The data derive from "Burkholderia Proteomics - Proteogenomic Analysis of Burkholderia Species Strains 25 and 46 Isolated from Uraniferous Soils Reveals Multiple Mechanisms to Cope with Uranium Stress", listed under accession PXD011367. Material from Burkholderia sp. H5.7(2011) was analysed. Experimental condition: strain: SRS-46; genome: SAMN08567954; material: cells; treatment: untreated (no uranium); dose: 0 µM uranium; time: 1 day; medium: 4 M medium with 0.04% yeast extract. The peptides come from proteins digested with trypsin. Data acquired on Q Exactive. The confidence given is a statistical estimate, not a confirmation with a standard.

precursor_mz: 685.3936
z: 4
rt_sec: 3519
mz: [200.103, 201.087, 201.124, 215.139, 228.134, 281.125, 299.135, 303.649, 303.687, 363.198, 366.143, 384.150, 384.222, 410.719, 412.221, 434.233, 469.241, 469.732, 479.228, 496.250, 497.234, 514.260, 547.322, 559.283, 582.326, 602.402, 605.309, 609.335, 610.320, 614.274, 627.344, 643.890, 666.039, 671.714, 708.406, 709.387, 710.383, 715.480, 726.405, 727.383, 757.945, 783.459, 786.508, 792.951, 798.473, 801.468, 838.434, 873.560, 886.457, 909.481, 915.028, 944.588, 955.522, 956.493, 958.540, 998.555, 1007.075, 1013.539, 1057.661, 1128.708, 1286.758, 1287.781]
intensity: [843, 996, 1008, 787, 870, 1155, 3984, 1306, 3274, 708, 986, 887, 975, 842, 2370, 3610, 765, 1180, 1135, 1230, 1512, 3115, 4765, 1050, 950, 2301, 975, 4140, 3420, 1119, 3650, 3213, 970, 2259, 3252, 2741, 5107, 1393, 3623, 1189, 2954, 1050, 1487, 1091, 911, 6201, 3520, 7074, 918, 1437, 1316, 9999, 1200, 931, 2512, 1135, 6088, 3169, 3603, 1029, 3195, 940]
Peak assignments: 201.124 int. LS | 215.139 int. TL | 228.134 int. NL | 281.125 int. PSN-H2O | 299.135 int. PSN | 384.150 b4-NH3 | 412.221 int. PSNL | 496.250 b5-H2O | 497.234 b5-NH3 | 514.260 b5 | 602.402 y5 | 609.335 b6-H2O | 610.320 b6-NH3 | 614.274 int. PSNLSD | 627.344 b6 | 643.890 y13^2 | 671.714 y20^3 | 708.406 b7-H2O | 709.387 b7-NH3 | 715.480 y6 | 726.405 b7 | 757.945 y15^2 | 786.508 y7 | 792.951 y16-NH3^2 | 801.468 y16^2 | 873.560 y8 | 915.028 y18^2 | 944.588 y9 | 958.540 y19^2 | 998.555 y20-NH3^2 | 1007.075 y20^2 | 1057.661 y10 | 1128.708 y11 | 1286.758 y13
Rank 1: QGNTLIVPSNLSDLGTAIASALSIVKR
Confidence: 0.99
Chemical formula: C119H208N34O39; Calculated mass: 2737.5338 Da; Mass error: +4.2 ppm; Explained intensity: 68%; Cleavages seen: 15 of 26; Precursor neutral mass: 2737.545 Da; Stretches of unproven order: Q1-L5, N10-L11, D13-L14, G15-T16, S23-R27